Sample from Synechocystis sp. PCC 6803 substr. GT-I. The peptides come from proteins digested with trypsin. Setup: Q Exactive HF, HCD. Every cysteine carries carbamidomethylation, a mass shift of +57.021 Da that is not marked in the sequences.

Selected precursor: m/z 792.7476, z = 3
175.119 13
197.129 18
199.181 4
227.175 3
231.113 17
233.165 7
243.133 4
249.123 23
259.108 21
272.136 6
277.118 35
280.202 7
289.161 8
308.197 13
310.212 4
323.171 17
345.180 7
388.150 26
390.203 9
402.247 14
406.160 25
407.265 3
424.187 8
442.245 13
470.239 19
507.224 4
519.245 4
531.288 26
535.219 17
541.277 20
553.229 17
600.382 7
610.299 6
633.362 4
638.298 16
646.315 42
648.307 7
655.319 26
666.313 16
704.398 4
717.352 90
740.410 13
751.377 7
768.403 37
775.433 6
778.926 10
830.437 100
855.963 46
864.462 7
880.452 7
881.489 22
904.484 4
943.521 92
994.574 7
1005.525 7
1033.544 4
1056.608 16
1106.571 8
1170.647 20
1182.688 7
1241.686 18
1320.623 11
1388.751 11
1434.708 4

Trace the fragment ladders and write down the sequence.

The precursor is at m/z 792.7476, its charge is 3+, and its neutral mass is 2375.221 Da.

From a start of water plus a proton (19.018), the y ions read from the C-terminal end:
y1 175.119: +156.101 = R
y2 289.161: +114.042 = N
y3 402.247: +113.086 = L/I
y4 531.288: +129.041 = E
y5 646.315: +115.027 = D
y6 717.352: +71.037 = A
y7 830.437: +113.085 = L/I
y8 943.521: +113.084 = L/I
y9 1056.608: +113.087 = L/I
y10 1170.647: +114.039 = N
y11 1241.686: +71.039 = A
y12 1388.751: +147.065 = F
Interval from the last y ion to the full peptide (MH+): 987.48 = an unassigned stretch

The b ions, taken from the N-terminus, build up from a proton (1.007):
b2 277.118: +276.111 = possibly E + F
b3 406.160: +129.042 = E
b4 553.229: +147.069 = F
b5 666.313: +113.084 = L/I
b 1320.623: +654.310 = an unassigned stretch

Across the two ladders, b 666.313 to the complement of y 1388.751: 322.17 = an unassigned stretch

Partial sequence: [276.111]EFL[322.17]FANLLLADELNR. Read L as L or I.

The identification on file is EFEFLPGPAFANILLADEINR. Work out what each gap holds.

The gap of 276.111 is EF, calculated 276.111.
The gap of 322.17 is PGPA, calculated 322.164.
Calculated mass 2375.216 Da; observed 2375.221 Da.

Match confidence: 0.99
Fragment matches:
- y(1), 175.119
- int. IL-CO, 199.181
- int. IL, 227.175
- int. EI, 243.133
- a(2), 249.123
- b(2)-H2O, 259.108
- y(2)-NH3, 272.136
- b(2), 277.118
- y(2), 289.161
- int. PGPA, 323.171
- b(3)-H2O, 388.150
- int. EFL, 390.203
- y(3), 402.247
- b(3), 406.160
- int. FEF, 424.187
- int. PGPAF, 470.239
- y(4), 531.288
- b(4)-H2O, 535.219
- int. PGPAFA, 541.277
- b(4), 553.229
- y(5), 646.315
- b(5)-H2O, 648.307
- b(5), 666.313
- y(6), 717.352
- y(14)++, 778.926
- y(7), 830.437
- y(16)++, 855.963
- y(8), 943.521
- y(9), 1056.608
- y(10), 1170.647
- y(11), 1241.686
- b(12), 1320.623
- y(12), 1388.751